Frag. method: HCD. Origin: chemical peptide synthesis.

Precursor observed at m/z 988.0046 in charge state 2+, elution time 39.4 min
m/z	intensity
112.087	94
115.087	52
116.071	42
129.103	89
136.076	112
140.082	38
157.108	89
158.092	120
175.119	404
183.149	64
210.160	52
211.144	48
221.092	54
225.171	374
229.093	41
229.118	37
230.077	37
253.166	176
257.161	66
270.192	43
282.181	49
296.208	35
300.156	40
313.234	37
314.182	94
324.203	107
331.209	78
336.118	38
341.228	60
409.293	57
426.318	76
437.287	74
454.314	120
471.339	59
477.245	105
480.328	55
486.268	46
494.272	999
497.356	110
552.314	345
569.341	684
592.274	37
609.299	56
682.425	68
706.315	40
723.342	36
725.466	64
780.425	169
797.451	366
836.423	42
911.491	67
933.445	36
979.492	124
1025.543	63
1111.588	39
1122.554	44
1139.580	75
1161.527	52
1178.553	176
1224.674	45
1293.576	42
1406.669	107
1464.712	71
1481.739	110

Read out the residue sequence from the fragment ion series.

The precursor at m/z 988.0046 with charge 2+ has a neutral mass of 1973.995 Da.

We read the y series from the C-terminus, starting from water plus a proton (19.018):
y1 175.119: +156.101 = R
y? 331.209: +156.090 = maybe R, or G + V; order not shown
y? 494.272: +163.063 = Y
y? 609.299: +115.027 = D
y? 723.342: +114.043 = N
y? 836.423: +113.081 = L/I
y? 1178.553: +342.130 = an open gap
y? 1293.576: +115.023 = D
y? 1406.669: +113.093 = L/I
MH+ - last y ion: 568.33 = an open gap

The b-ion series, read from the N-terminus, with a start of 1.007 (one proton):
b2 270.192: +269.185 = maybe L/I + R; order not shown
b3 341.228: +71.036 = A
b4 454.314: +113.086 = L/I
b5 569.341: +115.027 = D
b6 682.425: +113.084 = L/I
b7 797.451: +115.026 = D
b8 911.491: +114.040 = N
b9 1025.543: +114.052 = N
b10 1139.580: +114.037 = N
b? 1481.739: +342.159 = an open gap

Putting the steps together: <gap 269.185>ALDLDNNNLNDY<gap 156.090>R. This is not a full sequence. Read L as L or I.

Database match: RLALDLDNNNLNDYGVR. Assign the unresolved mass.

RL accounts for the 269.185 gap (calc. 269.185).
GV accounts for the 156.090 gap (calc. 156.090).
Calculated mass 1973.992 Da; observed 1973.995 Da.

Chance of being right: 99%
Peak labels:
ion	m/z
y1	175.12
y3	331.21
y4	494.27
y5	609.30
y6	723.34
y7	836.42
y10	1178.55
y11	1293.58
y12	1406.67
b2	270.19
b3	341.23
b4	454.31
b5	569.34
b6	682.43
b7	797.45
b8	911.49
b9	1025.54
b10	1139.58
b13	1481.74
y1-H2O	157.11
y1-NH3	158.09
y2-NH3	257.16
y3-NH3	314.18
y4-NH3	477.25
y5-NH3	592.27
y6-NH3	706.32
y8-NH3	933.45
y10-NH3	1161.53
b2-NH3	253.17
b3-NH3	324.20
b4-NH3	437.29
b5-NH3	552.31
b7-NH3	780.43
b10-NH3	1122.55
b13-NH3	1464.71
a3	313.23
a4	426.32
a10	1111.59
precursor-NH3^2	979.49
int YG	221.09
int NN	229.09
int LD	229.12
int DN	230.08
int ALD	300.16
int DYG	336.12
imm(R-NH3)	112.09
imm(Y)	136.08